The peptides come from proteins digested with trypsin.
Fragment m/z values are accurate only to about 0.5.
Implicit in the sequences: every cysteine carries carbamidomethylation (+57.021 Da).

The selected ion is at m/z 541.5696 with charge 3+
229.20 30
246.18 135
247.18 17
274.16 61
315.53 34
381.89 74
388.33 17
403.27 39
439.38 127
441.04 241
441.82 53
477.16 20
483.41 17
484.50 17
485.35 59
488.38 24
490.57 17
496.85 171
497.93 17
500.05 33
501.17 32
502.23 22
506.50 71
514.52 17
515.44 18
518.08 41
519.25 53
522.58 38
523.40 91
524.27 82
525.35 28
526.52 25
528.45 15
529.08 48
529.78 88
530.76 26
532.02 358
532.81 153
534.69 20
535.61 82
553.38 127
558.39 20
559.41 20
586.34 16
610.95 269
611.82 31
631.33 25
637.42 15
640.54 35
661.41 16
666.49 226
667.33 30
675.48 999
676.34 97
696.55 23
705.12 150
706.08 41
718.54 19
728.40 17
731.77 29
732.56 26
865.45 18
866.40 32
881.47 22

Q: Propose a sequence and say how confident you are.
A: CLEDIDDDQSKER
Probability correct: 0.99

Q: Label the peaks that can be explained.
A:
- 246.18: a2
- 274.16: b2
- 381.89: y6++
- 403.27: b3
- 439.38: y7++
- 496.85: y8++
- 518.08: b4
- 519.25: y4
- 535.61: precursor-H2O+++
- 553.38: y9++
- 610.95: y10++
- 631.33: b5
- 666.49: y11-H2O++
- 675.48: y11++
- 731.77: y12++

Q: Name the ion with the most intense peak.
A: mz=675.48; ion=y11++; description=the last 11 residues (EDIDDDQSKER), charge 2+

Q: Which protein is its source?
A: Outer dynein arm-docking complex subunit 4 (A0A8W8L5T0), residues 282 to 294 (other genes whose proteins hold it: 1).

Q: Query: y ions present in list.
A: y4, y6, y7, y8, y9, y10, y11 and y12.